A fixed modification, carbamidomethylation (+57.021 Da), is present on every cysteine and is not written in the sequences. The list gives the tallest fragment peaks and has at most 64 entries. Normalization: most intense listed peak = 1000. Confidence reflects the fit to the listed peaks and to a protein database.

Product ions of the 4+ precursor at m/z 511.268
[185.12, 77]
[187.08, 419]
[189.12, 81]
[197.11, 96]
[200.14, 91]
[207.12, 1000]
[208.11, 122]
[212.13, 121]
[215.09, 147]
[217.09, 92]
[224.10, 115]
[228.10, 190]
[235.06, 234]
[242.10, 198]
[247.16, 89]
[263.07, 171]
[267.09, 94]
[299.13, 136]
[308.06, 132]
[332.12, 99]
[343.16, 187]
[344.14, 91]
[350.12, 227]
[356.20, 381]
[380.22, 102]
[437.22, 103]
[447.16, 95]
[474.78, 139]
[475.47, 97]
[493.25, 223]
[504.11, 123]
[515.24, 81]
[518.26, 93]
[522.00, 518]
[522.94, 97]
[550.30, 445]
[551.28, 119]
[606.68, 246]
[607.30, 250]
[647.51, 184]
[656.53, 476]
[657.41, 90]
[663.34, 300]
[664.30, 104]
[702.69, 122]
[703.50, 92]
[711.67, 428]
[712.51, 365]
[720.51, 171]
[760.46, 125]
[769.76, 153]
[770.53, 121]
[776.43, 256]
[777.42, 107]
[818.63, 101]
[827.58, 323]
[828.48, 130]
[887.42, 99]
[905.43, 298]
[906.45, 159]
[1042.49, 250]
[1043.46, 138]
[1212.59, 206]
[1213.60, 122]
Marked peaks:
y2 +GK(+8.01): 212.13
y3 +S: 299.13
y4 +G: 356.20
y5 +H: 493.25
y5²⁺: 247.16
y6 +G: 550.30
y7 +L: 663.34
y7²⁺: 332.12
y8 +L: 776.43
y9 +E: 905.43
y10 +H: 1042.49
y10²⁺: 522.00
y12 +GL: 1212.59
y12²⁺: 607.30
y13²⁺ +V: 656.53
y14²⁺ +Q: 720.51
y15²⁺ +V: 769.76
y16²⁺ +D: 827.58
b3 +GPS: 242.10
b5 +FD: 504.11
b9: 887.42
y13-H2O²⁺: 647.51
b3-H2O: 224.10
y6 13C: 551.28
y7 13C: 664.30
y8 13C: 777.42
y9 13C: 906.45
y10 13C: 1043.46
y12 13C: 1213.60
Call: GPSFDVQVGLHELLGHGSGK(+8.01)
Assignment confidence: 0.99
Lower-ranked matches: n/a
Mods: a heavy SILAC label on K20 | Matched intensity: 50% | Bonds covered: 16 of 19 | Protein match: Dipeptidyl peptidase 3 (DPP3, Q9NY33) | Stretches of unproven order: G1-S3, G19-K20

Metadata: The sample was prepared from Homo sapiens. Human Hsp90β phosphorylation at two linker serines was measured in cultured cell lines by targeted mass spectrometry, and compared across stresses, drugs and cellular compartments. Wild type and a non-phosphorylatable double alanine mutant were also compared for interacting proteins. The instrument in this experiment was Orbitrap Fusion. MS2 resolution: low (0.5 m/z tolerance).